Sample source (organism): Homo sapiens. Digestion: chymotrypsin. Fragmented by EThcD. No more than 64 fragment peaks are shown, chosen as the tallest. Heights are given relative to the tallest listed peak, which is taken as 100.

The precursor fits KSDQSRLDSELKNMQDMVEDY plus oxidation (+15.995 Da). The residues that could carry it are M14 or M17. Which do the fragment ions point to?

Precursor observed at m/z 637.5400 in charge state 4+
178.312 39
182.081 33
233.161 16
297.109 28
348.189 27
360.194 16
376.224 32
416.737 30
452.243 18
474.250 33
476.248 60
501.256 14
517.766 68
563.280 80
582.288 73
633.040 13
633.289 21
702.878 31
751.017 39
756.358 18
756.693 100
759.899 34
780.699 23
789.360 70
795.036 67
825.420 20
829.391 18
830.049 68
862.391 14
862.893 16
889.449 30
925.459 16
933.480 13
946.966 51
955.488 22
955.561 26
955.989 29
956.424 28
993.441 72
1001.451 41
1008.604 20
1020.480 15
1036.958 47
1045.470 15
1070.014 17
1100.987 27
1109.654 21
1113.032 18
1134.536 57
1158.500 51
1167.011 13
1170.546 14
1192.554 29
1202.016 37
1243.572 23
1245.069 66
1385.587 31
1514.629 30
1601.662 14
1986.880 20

KSDQSRLDSELKNMQDM[+15.9949]VEDY, modified at M17. The assignment to M17 agrees with c14 2+ at 825.420, c15 2+ at 889.449 and c16 2+ at 946.966, while the assignment to M14 does not.

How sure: 99%
Peak labels: 182.081 y1; 233.161 c2; 297.109 y2; 348.189 c3; 360.194 c6 2+; 416.737 c7 2+; 474.250 c8 2+; 476.248 c4; 501.256 b13 3+; 517.766 c9 2+; 563.280 c5; 582.288 c10 2+; 633.040 prec-H2O 4+; 633.289 prec-NH3 4+; 702.878 c12 2+; 751.017 b19 3+; 756.693 c19 3+; 759.899 c13 2+; 789.360 b20 3+; 795.036 c20 3+; 825.420 c14 2+; 889.449 c15 2+; 946.966 c16 2+; 993.441 z16 2+; 1001.451 y16 2+; 1020.480 c17 2+; 1036.958 z17 2+; 1070.014 c18 2+; 1100.987 z18 2+; 1134.536 c19 2+; 1158.500 z19 2+; 1202.016 z20 2+; 1385.587 z11; 1514.629 z12; 1601.662 z13; 1986.880 z16+H